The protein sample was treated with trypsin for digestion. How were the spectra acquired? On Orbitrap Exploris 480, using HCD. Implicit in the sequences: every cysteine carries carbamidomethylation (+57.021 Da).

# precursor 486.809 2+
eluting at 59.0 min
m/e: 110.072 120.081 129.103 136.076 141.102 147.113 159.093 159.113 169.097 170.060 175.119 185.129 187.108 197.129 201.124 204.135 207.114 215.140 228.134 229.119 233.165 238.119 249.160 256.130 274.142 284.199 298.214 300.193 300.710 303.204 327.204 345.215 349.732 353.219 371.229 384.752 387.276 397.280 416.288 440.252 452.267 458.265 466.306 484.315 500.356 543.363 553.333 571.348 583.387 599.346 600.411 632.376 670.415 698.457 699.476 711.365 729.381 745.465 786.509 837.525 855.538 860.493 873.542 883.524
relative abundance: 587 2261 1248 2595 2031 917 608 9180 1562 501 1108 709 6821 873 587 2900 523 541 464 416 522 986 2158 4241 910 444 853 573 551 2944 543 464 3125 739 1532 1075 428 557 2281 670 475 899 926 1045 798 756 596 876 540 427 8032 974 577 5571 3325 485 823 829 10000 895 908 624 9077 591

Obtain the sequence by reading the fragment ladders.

A neutral mass of 971.603 Da follows from the precursor at m/z 486.809 with charge 2+.

y-ion ladder, read starting at the C-terminus, from H2O plus a proton (19.018):
y1 147.113: +128.095 = K
y2 204.135: +57.022 = G
y3 303.204: +99.069 = V
y4 416.288: +113.084 = L/I
y6 600.411: +184.123 = maybe A + L/I; order not shown
y7 699.476: +99.065 = V
y8 786.509: +87.033 = S
y9 873.542: +87.033 = S
Taking the last y ion from MH+ leaves 99.07 = V

The b series is read from the N-terminus and starts from a proton (1.007):
b2 187.108: +186.101 = maybe S + V; order not shown
b3 274.142: +87.034 = S
b 670.415: +396.273 = an unread stretch
From the last b ion up to MH+ less water: 284.19 = maybe K + R; order not shown

Reading, N- to C-terminus: VSSV{184.123}LVGK (unresolved stretches are given as masses). Mass does not tell L from I, so L stands for either.

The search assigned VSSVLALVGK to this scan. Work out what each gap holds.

Gap 184.123 -> LA (184.121)
The whole peptide comes to 971.602 Da, against 971.603 measured.

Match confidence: firm, 99%
Labelled peaks: [(147.113, "y1"), (204.135, "y2"), (303.204, "y3"), (416.288, "y4"), (600.411, "y6"), (300.710, "y6(2+)"), (699.476, "y7"), (786.509, "y8"), (873.542, "y9"), (187.108, "b2"), (274.142, "b3"), (670.415, "b7"), (129.103, "y1-H2O"), (583.387, "y6-NH3"), (384.752, "y8-H2O(2+)"), (855.538, "y9-H2O"), (169.097, "b2-H2O"), (256.130, "b3-H2O"), (159.113, "a2"), (185.129, "int(LA)"), (284.199, "int(VLA)"), (298.214, "int(LAL)"), (300.193, "int(SVL)"), (371.229, "int(SVLA)"), (397.280, "int(VLAL)")]